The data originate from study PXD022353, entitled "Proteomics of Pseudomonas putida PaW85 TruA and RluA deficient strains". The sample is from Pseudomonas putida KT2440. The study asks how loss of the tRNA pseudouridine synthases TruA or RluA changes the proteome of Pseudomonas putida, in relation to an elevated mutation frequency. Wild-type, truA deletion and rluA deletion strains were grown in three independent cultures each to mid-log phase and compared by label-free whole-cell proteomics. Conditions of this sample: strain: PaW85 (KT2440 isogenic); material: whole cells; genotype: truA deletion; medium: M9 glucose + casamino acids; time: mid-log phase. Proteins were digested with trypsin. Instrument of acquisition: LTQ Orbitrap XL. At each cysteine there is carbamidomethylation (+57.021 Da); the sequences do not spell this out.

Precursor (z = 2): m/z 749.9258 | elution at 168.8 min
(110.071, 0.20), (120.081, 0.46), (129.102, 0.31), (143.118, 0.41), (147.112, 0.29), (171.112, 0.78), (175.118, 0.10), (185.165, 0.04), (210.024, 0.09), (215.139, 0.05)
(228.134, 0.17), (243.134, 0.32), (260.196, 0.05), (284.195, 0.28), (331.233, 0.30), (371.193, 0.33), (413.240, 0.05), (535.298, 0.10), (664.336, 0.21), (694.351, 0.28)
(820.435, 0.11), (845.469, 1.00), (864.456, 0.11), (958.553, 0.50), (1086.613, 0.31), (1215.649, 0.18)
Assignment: AVLEQISQEAVALK - high, 99%
Modifications: none
Molecular formula: C66H115N17O22
Monoisotopic mass: 1497.8403 Da
Precursor mass error: -2.1 ppm
Intensity explained: 75%
Cleavages seen: 8 of 13
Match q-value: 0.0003
Taxon: Pseudomonas putida
Order taken from the database: A1-V2, S7-V11
Fragment annotation: y1-18 = 129.102 | a2 = 143.118 | y1 = 147.112 | b2 = 171.112 | LE-28 internal = 215.139 | LE internal = 243.134 | y2 = 260.196 | b3 = 284.195 | y3 = 331.233 | LEQ internal = 371.193 | b4 = 413.240 | y10-17(2+) = 535.298 | y8 = 845.469 | y9 = 958.553 | y10 = 1086.613 | y11 = 1215.649